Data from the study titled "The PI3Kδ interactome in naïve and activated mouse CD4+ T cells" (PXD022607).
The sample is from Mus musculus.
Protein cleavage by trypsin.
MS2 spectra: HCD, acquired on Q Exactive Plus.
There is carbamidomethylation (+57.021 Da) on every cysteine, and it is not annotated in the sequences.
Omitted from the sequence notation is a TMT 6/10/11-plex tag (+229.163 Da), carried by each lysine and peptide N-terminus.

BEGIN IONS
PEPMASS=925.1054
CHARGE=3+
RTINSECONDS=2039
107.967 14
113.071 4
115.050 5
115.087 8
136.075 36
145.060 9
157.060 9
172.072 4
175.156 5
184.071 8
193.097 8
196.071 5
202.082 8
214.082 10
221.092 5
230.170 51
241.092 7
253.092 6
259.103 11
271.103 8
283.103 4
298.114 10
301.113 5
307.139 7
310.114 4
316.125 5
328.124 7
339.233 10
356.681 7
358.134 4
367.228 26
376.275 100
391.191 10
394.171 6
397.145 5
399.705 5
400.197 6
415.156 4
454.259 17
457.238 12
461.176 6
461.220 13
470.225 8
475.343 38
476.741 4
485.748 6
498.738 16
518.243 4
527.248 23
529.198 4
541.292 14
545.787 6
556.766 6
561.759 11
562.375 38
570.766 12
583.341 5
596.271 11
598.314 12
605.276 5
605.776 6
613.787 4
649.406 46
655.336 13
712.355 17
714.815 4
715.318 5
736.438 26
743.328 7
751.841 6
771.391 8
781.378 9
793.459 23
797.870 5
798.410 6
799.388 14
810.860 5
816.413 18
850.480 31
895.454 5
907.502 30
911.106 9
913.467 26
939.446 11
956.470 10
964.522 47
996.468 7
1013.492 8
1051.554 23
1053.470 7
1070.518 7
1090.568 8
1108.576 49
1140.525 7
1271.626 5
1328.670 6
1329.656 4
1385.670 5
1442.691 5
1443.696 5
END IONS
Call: HSSGGGSR[+0.9840]GGSSSGGGYGSGGGGSSSVK, high
PTMs: citrullination on R8 | Chemical formula: C104[13C]8H179N35[15N]2O45 | Precursor error: -4.4 ppm | Cleavages seen: 25 of 27 | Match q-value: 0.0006 | Protein match: Keratin, type II cytoskeletal 2 epidermal (KRT2, P35908) | Protein positions: 596-623 | Observed mass: 2772.294 Da
Assignments: 115.050 internal-GG; 136.075 immonium Y; 145.060 internal-SG; 172.072 internal-GGG; 184.071 internal-SGG-H2O; 193.097 internal-GY-CO; 202.082 internal-SGG; 221.092 internal-GY; 230.170 tag ion; 259.103 internal-SGGG; 339.233 a1; 356.681 b6++; 367.228 b1; 376.275 y1; 391.191 b7-H2O++; 400.197 b7++; 454.259 b2; 470.225 b8-NH3++; 475.343 y2; 498.738 b9-NH3++; 527.248 b10-NH3++; 541.292 b3; 545.787 y11-H2O++; 562.375 y3; 570.766 b11-NH3++; 598.314 b4; 613.787 b12-H2O++; 649.406 y4; 655.336 b5; 712.355 b6; 714.815 b15-NH3++; 715.318 b15-NH3++ M+1; 736.438 y5; 743.328 b16-NH3++; 751.841 b16++; 771.391 a7; 781.378 b7-H2O; 793.459 y6; 799.388 b7; 850.480 y7; 907.502 y8; 939.446 b8-NH3; 956.470 b8; 964.522 y9; 996.468 b9-NH3; 1013.492 b9; 1051.554 y10; 1070.518 b10; 1090.568 y11-H2O; 1108.576 y11; 1140.525 b11-NH3; 1328.670 y13; 1385.670 y14; 1442.691 y15; 1443.696 y15 M+1